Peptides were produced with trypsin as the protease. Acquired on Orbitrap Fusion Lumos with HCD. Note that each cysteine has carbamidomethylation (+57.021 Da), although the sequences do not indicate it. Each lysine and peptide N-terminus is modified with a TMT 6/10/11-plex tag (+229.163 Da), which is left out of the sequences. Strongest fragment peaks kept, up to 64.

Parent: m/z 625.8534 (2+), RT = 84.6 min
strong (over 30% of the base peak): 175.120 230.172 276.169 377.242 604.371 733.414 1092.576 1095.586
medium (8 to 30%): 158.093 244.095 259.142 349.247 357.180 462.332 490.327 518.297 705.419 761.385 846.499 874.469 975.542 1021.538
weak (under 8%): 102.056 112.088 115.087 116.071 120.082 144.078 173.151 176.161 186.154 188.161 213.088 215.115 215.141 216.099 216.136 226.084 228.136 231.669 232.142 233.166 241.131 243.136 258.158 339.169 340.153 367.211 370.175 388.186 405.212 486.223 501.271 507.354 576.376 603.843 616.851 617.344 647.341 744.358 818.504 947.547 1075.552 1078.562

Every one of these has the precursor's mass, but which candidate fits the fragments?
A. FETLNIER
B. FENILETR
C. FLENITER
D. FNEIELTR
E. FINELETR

Option E. The matched b and y ions number 4 for A, 9 for B, 10 for C, 7 for D and 13 for E.

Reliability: near certain, 99%
Fragment assignments: 175.120 y1, 276.169 y2, 405.212 y3, 518.297 y4, 647.341 y5, 761.385 y6, 874.469 y7, 377.242 b1, 490.327 b2, 604.371 b3, 733.414 b4, 846.499 b5, 975.542 b6, 158.093 y1-NH3, 258.158 y2-H2O, 259.142 y2-NH3, 388.186 y3-NH3, 501.271 y4-NH3, 744.358 y6-NH3, 349.247 a1, 462.332 a2, 576.376 a3, 705.419 a4, 818.504 a5, 947.547 a6, 616.851 p-H2O++, 617.344 p-NH3++, 215.141 int EL-CO, 216.099 int NE-CO, 226.084 int NE-H2O, 228.136 int IN, 243.136 int EL, 244.095 int NE, 339.169 int INE-H2O, 357.180 int INE, 486.223 int NELE, 102.056 imm. E, 112.088 imm. R-NH3, 120.082 imm. F, 230.172 cleaved tag